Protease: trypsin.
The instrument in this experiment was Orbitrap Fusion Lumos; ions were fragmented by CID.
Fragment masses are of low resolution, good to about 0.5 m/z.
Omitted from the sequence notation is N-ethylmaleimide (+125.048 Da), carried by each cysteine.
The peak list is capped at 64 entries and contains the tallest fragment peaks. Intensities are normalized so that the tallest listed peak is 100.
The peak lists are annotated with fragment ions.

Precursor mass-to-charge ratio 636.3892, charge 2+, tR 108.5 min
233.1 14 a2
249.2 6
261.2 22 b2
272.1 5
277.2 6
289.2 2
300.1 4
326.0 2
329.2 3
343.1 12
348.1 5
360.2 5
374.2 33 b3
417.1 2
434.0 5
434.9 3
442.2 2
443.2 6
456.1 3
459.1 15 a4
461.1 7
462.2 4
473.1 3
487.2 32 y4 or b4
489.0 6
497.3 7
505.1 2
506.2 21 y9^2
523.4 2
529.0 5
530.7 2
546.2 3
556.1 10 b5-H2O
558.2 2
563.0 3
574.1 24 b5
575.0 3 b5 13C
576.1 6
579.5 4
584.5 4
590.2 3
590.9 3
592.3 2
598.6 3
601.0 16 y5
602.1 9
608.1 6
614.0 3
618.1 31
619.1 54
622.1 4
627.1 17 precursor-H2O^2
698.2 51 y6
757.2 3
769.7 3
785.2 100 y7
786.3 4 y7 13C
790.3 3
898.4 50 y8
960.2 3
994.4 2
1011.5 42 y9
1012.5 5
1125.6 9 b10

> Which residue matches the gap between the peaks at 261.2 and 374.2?
The spacing comes out at 113.0. That corresponds to leucine or isoleucine (L/I), residue mass 113.1.

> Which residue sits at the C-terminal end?
Lysine, K.

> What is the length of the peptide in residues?
11 residues long.

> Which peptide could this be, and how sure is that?
FLLLSPNNLLK
Match confidence: 99%

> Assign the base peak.
m/z 785.2 corresponds to y7, i.e. the last 7 residues (SPNNLLK), charge 1+.

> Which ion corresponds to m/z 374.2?
Ion b3 is the peak at m/z 374.2: the first 3 residues (FLL), charge 1+.

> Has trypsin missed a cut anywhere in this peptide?
No missed sites.